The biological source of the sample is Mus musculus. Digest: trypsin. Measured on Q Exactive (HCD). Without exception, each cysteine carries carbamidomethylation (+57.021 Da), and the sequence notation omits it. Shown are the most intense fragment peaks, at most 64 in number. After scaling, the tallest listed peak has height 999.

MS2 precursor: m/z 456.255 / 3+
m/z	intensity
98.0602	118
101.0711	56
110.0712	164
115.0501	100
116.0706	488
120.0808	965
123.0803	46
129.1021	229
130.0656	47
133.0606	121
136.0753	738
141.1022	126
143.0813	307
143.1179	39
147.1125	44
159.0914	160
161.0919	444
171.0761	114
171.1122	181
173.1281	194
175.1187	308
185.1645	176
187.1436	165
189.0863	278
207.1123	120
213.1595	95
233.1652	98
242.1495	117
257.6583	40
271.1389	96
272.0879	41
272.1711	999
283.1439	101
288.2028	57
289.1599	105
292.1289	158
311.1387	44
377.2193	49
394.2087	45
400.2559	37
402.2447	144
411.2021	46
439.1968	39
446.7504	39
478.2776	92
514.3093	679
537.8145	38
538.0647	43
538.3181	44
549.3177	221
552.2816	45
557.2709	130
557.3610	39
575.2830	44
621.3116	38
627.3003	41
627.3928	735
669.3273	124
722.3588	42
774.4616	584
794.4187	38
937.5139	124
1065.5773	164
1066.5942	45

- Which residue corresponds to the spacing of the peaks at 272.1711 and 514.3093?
  The distance between the peaks is 242.1382, which fits the residue mass of lysine (K) with a diglycine remnant of ubiquitin, 242.1379.

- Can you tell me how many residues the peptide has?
  A total of 11 residues.

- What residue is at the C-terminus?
  Arginine [R].

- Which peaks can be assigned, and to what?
  imm(F): 120.08
imm(Y): 136.08
internal IG-CO: 143.12
a2: 161.09
b2-H2O: 171.08
internal IG: 171.11
y1: 175.12
b2: 189.09
internal IGA: 242.15
y3++: 257.66
y2: 272.17
internal YF-CO: 283.14
internal GAY: 292.13
internal YF: 311.14
internal GAYF: 439.20
y3: 514.31
b6-H2O: 575.28
y4: 627.39
y5: 774.46
y8: 1065.58

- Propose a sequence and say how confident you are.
    STIGAYFLK(gg)PR (0.99)

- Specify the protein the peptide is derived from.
  WD repeat domain 36 (Wdr36, Q3TAQ9), residues 425 to 435.

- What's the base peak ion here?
  m/z 272.1711: y2, the last 2 residues (PR), charge 1+.

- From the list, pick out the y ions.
  y1, y2, y3, y4, y5 and y8.